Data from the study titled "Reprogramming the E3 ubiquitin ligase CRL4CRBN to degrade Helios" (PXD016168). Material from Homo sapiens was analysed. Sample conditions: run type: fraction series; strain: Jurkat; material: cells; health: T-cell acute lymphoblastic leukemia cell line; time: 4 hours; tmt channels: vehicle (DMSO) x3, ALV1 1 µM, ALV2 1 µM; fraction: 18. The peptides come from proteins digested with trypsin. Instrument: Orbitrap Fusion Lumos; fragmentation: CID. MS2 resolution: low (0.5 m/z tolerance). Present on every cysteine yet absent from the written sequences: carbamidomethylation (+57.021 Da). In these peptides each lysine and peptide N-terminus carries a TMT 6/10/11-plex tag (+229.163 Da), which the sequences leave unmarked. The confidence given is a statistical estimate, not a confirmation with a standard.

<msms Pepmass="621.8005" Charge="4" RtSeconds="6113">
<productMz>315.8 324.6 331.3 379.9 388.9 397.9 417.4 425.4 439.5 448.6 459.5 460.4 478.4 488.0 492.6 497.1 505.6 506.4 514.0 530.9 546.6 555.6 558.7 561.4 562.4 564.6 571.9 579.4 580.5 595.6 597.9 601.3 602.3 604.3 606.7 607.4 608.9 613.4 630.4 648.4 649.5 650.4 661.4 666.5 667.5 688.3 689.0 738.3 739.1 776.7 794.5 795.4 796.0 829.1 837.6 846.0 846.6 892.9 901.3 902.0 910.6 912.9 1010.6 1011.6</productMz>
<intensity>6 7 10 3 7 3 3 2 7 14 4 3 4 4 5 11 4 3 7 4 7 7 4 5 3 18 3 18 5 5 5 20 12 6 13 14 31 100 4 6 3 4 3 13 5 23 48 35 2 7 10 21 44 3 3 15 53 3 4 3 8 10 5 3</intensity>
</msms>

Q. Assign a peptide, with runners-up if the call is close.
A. FTTSQTDVYADHLDWHYR
Probability correct: 99%

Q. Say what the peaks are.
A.
331.3 y4++
448.6 b6++
478.4 b2
561.4 b3-H2O
562.4 b3-H2O 13C
564.6 y13+++
579.4 b3
580.5 b3 13C
606.7 y9++
648.4 b4-H2O
649.5 b4-H2O 13C
661.4 y4
666.5 b4
667.5 b4 13C
688.3 y10++
738.3 y11++
794.5 b5
795.4 y12++
846.0 y13++ or b13-H2O++
912.9 b14++
1010.6 b7
1011.6 b7 13C

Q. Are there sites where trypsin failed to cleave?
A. No site was missed.

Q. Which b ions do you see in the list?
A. b2, b3, b4, b5, b6, b7 and b14.